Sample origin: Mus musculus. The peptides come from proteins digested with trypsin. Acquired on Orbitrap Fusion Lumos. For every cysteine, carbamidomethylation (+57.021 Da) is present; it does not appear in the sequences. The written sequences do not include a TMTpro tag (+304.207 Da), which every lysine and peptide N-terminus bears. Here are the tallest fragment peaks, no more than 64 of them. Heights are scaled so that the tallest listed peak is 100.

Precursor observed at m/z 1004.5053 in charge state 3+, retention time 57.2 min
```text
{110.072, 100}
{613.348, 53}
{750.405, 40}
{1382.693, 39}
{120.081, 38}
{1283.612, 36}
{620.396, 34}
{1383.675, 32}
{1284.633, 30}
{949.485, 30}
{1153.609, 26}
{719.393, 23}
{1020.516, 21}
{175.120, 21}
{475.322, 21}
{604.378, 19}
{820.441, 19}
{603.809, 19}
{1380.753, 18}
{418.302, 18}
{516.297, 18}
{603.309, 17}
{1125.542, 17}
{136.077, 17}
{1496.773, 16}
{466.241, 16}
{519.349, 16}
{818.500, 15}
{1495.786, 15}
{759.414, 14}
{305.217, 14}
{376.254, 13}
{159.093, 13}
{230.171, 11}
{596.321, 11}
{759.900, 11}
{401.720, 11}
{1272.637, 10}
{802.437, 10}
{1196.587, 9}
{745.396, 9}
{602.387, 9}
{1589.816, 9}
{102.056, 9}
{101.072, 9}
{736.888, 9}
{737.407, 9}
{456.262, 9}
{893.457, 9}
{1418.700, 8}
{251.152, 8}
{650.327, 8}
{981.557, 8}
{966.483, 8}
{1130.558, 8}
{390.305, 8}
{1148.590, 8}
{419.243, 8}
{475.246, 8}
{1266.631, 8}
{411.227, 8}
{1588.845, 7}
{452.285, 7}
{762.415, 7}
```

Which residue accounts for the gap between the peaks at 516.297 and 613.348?
Delta = 97.051; match: proline (P) (residue mass 97.053).

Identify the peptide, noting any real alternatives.
AVEDTEAQGFAGLFAAYTDHPPPFR
Estimated probability: 0.99

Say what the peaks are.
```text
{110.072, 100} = immonium H
{613.348, 53} = y(5)
{750.405, 40} = y(6)
{1382.693, 39} = ?
{120.081, 38} = immonium F
{1283.612, 36} = ?
{620.396, 34} = ?
{1383.675, 32} = ?
{1284.633, 30} = ?
{949.485, 30} = b(6)
{1153.609, 26} = ?
{719.393, 23} = b(4)
{1020.516, 21} = b(7)
{175.120, 21} = y(1)
{475.322, 21} = b(2)
{604.378, 19} = ?
{820.441, 19} = b(5)
{603.809, 19} = ?
{1380.753, 18} = ?
{418.302, 18} = ?
{516.297, 18} = y(4)
{603.309, 17} = ?
{1125.542, 17} = ?
{136.077, 17} = immonium Y
{1496.773, 16} = ?
{466.241, 16} = ?
{519.349, 16} = ?
{818.500, 15} = ?
{1495.786, 15} = ?
{759.414, 14} = ?
{305.217, 14} = intact tag
{376.254, 13} = b(1)
{159.093, 13} = ?
{230.171, 11} = ?
{596.321, 11} = y(5)-NH3
{759.900, 11} = ?
{401.720, 11} = ?
{1272.637, 10} = ?
{802.437, 10} = b(5)-H2O
{1196.587, 9} = ?
{745.396, 9} = ?
{602.387, 9} = ?
{1589.816, 9} = ?
{102.056, 9} = immonium E
{101.072, 9} = immonium Q
{736.888, 9} = ?
{737.407, 9} = ?
{456.262, 9} = ?
{893.457, 9} = ?
{1418.700, 8} = y(12)
{251.152, 8} = ?
{650.327, 8} = ?
{981.557, 8} = ?
{966.483, 8} = y(8)
{1130.558, 8} = ?
{390.305, 8} = ?
{1148.590, 8} = b(8)
{419.243, 8} = y(3)
{475.246, 8} = ?
{1266.631, 8} = ?
{411.227, 8} = ?
{1588.845, 7} = ?
{452.285, 7} = ?
{762.415, 7} = ?
```
Likely interfering peptide: LTTPTYGDLNHLVSATMSGVTTCLR, 3+, precursor 1004.86. Ions: 519.349 b(2); 620.396 b(3); 818.500 b(5); 893.457 y(8); 981.557 b(6); 1125.542 y(10); 1153.609 b(8); 1196.587 y(11); 1283.612 y(12); 1382.693 y(13)